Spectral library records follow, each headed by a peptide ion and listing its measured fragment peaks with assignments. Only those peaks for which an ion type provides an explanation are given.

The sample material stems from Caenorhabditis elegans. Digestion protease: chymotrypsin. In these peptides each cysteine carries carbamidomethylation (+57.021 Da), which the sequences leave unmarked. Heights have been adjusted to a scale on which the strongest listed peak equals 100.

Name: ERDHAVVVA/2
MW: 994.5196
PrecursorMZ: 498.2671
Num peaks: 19
110.071 4 Imm-H
171.113 1 y2-H2O
171.149 7 int. VV-CO
189.124 9 y2
199.144 6 int. VV
260.617 1 b4-H2O 2+
401.179 3 b3
510.243 4 a4
520.227 1 b4-H2O
538.238 36 b4
581.280 13 a5
591.264 5 b5-H2O
609.275 100 b5
680.349 43 a6
690.332 4 b6-H2O
708.343 90 b6
779.417 21 a7
789.401 2 b7-H2O
807.412 31 b7
ID confidence: 99%

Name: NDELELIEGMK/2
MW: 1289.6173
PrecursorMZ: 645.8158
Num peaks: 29
129.102 17 y1-H2O
147.113 18 y1
202.082 35 a2
212.067 9 b2-H2O
213.051 21 b2-NH3
215.139 14 int. EL-CO
217.082 9 int. DE-CO
230.077 100 b2
243.134 53 int. EL
245.077 18 int. DE
278.154 13 y2
300.156 15 int. IEG
335.175 65 y3
341.110 9 b3-H2O
342.094 21 b3-NH3
354.167 9 int. ELE-H2O
356.219 18 int. LEL
359.120 70 b3
372.177 16 int. ELE
446.208 27 y4-H2O
464.218 68 y4
485.261 10 int. ELEL
577.302 53 y5
690.387 70 y6
801.418 19 y7-H2O
819.430 91 y7
932.515 71 y8
1043.547 11 y9-H2O
1061.556 28 y9
ID confidence: 99%